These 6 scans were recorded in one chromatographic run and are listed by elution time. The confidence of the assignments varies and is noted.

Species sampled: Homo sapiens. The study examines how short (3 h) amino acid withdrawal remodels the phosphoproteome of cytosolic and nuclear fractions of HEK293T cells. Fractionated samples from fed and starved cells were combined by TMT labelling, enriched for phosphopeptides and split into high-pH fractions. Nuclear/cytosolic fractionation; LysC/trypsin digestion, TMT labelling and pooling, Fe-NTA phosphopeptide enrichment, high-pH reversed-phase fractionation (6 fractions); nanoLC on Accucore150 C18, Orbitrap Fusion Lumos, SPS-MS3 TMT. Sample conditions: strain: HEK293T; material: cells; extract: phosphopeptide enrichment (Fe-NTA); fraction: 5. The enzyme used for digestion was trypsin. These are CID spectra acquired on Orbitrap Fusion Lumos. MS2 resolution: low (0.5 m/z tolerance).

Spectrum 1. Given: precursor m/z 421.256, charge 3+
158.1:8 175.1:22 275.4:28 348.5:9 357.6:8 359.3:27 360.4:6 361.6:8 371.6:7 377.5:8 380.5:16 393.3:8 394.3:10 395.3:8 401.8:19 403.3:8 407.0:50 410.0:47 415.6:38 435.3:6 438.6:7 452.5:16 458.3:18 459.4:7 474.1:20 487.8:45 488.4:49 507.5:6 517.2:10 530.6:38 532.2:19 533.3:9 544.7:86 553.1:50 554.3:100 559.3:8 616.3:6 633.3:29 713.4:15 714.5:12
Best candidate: [TMT6plex]-YRPGTVALR (98%)
Calculated monoisotopic mass: 1260.7505 Da
Ions assigned: y1-NH3 158.1 | y1 175.1 | b2 2+ 275.4 | y7 2+ 357.6 | y3 359.3 | y3 M+1 360.4 | b1 393.3 | prec-H2O 3+ 415.6 | y8 2+ 435.3 | b6 2+ 452.5 | y4 458.3 | y4 M+1 459.4 | b7 2+ 487.8 | b2-NH3 532.2 | b8 2+ 544.7 | y5 559.3 | y6 616.3 | y7 713.4

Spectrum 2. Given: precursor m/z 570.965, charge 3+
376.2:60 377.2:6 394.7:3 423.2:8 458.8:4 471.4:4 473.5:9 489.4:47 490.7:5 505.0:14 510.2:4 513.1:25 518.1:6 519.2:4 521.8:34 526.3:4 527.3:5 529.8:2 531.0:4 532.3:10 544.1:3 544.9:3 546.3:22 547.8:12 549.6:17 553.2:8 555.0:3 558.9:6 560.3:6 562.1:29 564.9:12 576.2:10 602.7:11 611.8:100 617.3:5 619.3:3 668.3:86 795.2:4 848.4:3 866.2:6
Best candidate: [TMT6plex]-ATS[Phospho]PEAGGGGGALK[TMT6plex] (85%) or [TMT6plex]-AT[Phospho]SPEAGGGGGALK[TMT6plex] (15%)
Calculated monoisotopic mass: 1709.8755 Da
Ions assigned, taking the likeliest candidate: y1 376.2 | y1 M+1 377.2 | y7 2+ 394.7 | y8 2+ 423.2 | y9 2+ 458.8 | y2 489.4 | b8 2+ 490.7 | b9-H2O 2+ 510.2 | b11-H3PO4 2+ 527.3 | b10 2+ 547.8 | y3 560.3 | prec-H2O 3+ 564.9 | b11 2+ 576.2 | b12-H2O 2+ 602.7 | b12 2+ 611.8 | y4 617.3 | b13-H3PO4 2+ 619.3 | b13 2+ 668.3 | b5 795.2 | b6-H2O 848.4 | b6 866.2

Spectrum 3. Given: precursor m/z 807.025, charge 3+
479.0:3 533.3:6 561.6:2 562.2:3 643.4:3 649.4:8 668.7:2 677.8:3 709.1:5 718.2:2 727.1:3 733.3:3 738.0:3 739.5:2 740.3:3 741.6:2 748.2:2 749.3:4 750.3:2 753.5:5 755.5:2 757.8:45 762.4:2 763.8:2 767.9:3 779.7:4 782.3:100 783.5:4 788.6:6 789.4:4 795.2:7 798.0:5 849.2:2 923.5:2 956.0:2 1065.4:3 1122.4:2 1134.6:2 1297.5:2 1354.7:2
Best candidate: [TMT6plex]-NMGGPYGGGNYGPGGSGGSGGYGGR (60%)
Ions assigned: y13 2+ 533.3 | y15 2+ 643.4 | b12 2+ 677.8 | y9-H2O 749.3 | y9-H2O M+1 750.3 | y13 1065.4 | y14 1122.4 | b10 1134.6 | b11 1297.5 | b12 1354.7

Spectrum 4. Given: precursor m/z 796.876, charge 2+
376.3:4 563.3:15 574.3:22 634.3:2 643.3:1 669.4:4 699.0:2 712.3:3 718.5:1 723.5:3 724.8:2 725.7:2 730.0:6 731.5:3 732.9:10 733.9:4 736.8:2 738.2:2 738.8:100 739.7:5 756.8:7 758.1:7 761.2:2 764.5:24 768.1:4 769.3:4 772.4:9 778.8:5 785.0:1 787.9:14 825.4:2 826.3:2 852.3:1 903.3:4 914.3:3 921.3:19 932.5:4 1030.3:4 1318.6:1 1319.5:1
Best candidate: [TMT6plex]-SMDAMSS[Phospho]PTK[TMT6plex] (98%)
Calculated monoisotopic mass: 1591.7393 Da
Ions assigned: y1 376.3 | b3 563.3 | y3 574.3 | b4 634.3 | y4-H3PO4 643.3 | y4-H2O 723.5 | prec-H2O 2+ 787.9 | b6 852.3 | b7-H3PO4 921.3 | y7-H3PO4 932.5 | y7 1030.3

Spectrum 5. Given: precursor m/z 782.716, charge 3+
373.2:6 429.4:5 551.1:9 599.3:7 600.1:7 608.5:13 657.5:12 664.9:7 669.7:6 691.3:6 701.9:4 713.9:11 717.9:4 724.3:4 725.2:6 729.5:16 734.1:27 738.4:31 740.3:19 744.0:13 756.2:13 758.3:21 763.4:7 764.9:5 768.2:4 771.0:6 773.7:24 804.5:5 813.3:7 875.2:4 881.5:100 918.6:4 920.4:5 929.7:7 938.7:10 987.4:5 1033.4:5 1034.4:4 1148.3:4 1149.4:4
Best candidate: [TMT6plex]-K[TMT6plex]NSS[Phospho]QDDLFPTSDTPR (60%) or [TMT6plex]-K[TMT6plex]NS[Phospho]SQDDLFPTSDTPR (40%)
Ions assigned, taking the likeliest candidate: y3 373.2 | b4-H3PO4 2+ 429.4 | b6-H3PO4 2+ 551.1 | b7-H3PO4 2+ 608.5 | b7 2+ 657.5 | b8-H3PO4 2+ 664.9 | b8 2+ 713.9 | b9-H3PO4 2+ 738.4 | y7-NH3 756.2 | y8 920.4 | b13-H3PO4 2+ 938.7 | b13 2+ 987.4 | y9 1033.4 | y9 M+1 1034.4

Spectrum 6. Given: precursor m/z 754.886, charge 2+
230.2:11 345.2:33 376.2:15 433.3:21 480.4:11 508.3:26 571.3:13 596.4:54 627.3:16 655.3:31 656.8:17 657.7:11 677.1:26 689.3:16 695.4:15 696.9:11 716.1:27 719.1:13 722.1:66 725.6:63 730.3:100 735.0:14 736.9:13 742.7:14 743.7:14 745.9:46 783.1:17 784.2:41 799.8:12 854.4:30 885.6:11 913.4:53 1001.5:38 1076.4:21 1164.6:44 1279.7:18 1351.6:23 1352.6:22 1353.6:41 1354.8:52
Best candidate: [TMT6plex]-DYFEEYGK[TMT6plex] (99%)
Calculated monoisotopic mass: 1507.7601 Da
Ions assigned: b1 345.2 | y1 376.2 | y2 433.3 | a2 480.4 | b2 508.3 | y3 596.4 | a3 627.3 | b3 655.3 | y4 725.6 | prec-H2O 2+ 745.9 | y5 854.4 | b5 913.4 | y6 1001.5 | b6 1076.4 | y7 1164.6